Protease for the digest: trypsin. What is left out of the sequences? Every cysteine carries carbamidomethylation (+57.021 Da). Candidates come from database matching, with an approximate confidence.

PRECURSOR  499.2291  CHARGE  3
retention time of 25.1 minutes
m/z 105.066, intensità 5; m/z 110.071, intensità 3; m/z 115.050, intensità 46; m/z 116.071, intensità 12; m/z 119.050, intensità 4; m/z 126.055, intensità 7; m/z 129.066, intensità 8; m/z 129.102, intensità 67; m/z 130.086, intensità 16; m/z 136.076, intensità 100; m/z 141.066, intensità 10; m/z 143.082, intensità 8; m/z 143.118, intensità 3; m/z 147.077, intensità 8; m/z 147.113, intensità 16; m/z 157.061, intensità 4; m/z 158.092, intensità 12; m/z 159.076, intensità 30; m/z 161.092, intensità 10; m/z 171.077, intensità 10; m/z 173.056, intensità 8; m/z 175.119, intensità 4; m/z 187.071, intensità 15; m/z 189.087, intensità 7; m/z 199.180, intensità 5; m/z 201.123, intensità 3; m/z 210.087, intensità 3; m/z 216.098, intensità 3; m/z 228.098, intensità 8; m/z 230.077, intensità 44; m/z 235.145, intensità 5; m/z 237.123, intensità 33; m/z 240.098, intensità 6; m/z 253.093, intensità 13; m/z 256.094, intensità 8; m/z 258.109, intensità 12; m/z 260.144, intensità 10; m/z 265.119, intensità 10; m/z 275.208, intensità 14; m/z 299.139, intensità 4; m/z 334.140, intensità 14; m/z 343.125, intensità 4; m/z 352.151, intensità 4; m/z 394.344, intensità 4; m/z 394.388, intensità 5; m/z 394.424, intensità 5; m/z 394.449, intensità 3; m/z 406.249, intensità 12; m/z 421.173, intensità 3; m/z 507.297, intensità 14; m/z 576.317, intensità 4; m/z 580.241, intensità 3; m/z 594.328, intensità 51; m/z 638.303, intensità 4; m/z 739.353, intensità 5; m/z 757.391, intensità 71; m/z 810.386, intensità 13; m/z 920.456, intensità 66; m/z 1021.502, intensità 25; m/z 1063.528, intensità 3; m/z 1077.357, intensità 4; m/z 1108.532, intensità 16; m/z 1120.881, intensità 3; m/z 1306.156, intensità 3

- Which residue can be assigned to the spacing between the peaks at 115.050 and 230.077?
  Peak-to-peak difference 115.027; matches aspartate (D), residue mass 115.027.

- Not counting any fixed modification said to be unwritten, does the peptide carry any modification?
  Negative.

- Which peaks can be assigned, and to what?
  [(147.113, "y1"), (275.208, "y2"), (406.249, "y3"), (507.297, "y4"), (594.328, "y5"), (757.391, "y6"), (920.456, "y7"), (1021.502, "y8"), (1108.532, "y9"), (115.050, "b2"), (230.077, "b3"), (129.102, "y1-H2O"), (130.086, "y1-NH3"), (576.317, "y5-H2O"), (141.066, "int(AS-H2O)"), (159.076, "int(AS)"), (161.092, "int(ST-CO)"), (171.077, "int(ST-H2O)"), (173.056, "int(GD)"), (187.071, "int(DA)"), (189.087, "int(ST)"), (237.123, "int(TY-CO)"), (260.144, "int(MK)"), (265.119, "int(TY)"), (334.140, "int(STY-H2O)"), (352.151, "int(STY)"), (136.076, "imm Y")]

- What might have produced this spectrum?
  GGDASSTYYSTMKK (prob. 99%)

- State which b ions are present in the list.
  b2 and b3.

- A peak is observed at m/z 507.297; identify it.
  m/z 507.297: y4, the last 4 residues (TMKK), charge 1+.

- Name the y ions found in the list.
  y1, y2, y3, y4, y5, y6, y7, y8 and y9.